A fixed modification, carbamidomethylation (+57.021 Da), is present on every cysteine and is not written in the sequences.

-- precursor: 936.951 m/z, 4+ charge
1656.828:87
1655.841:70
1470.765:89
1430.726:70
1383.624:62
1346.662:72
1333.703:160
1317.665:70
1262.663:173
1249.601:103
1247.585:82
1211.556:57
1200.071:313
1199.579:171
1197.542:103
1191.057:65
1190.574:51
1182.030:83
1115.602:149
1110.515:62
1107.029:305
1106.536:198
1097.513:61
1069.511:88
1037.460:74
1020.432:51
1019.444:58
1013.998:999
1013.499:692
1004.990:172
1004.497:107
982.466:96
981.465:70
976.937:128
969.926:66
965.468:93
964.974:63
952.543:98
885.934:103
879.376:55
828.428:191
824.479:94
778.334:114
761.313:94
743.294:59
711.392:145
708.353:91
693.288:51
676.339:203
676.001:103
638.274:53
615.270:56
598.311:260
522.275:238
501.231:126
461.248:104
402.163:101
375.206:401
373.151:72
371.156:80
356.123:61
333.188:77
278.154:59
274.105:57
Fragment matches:
y18++ iso1: 1014.00
y18++: 1013.50
y21++ iso1: 1200.07
y20++ iso1: 1107.03
y5: 598.31
y18+++ iso1: 676.34
y20++: 1106.54
y14++: 828.43
y10: 1262.66
y18-NH3++: 1004.99
y21++: 1199.58
y11: 1333.70
y9: 1115.60
y6: 711.39
b5: 501.23
b7: 778.33
y18-H2O++: 1004.50
y4: 461.25
y15++: 885.93
b23-NH3++: 1197.54
y18+++: 676.00
b4: 402.16
y8: 952.54
b7-NH3: 761.31
y7: 824.48
y17++ iso1: 965.47
y12: 1470.77
y19-NH3++: 1069.51
b12: 1247.59
int. PGTN[Deamidated]: 371.16
y3: 333.19
b10: 1037.46
b13: 1346.66
int. WGE: 373.15
y14: 1655.84
y21-NH3++: 1191.06
y17++: 964.97
y20-H2O++: 1097.51
b10-H2O: 1019.44
b3: 274.11
b6: 615.27
b8: 879.38
b33+++: 1190.57
b10-NH3: 1020.43
Proposed peptide: SGEQVNYTTGPIVWGEPGTN[Deamidated]GQHAFYQLIHQGTR via the M+1 peak [good]
Modified residues: deamidation on N20; Chemical formula: C166H243N47O53; Share of listed intensity explained: 77%; Source protein: Glucose-6-phosphate isomerase (M513_06373, A0A085M671); Residues whose order the peaks leave open: S1-E3, T9-G10, P11-I12, G15-E16, G18-T19, G21-Q22, G32-T33

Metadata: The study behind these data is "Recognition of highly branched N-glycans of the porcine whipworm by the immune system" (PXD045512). The biological source of the sample is Trichuris suis. Protease: trypsin. The mass spectrometer was Q Exactive.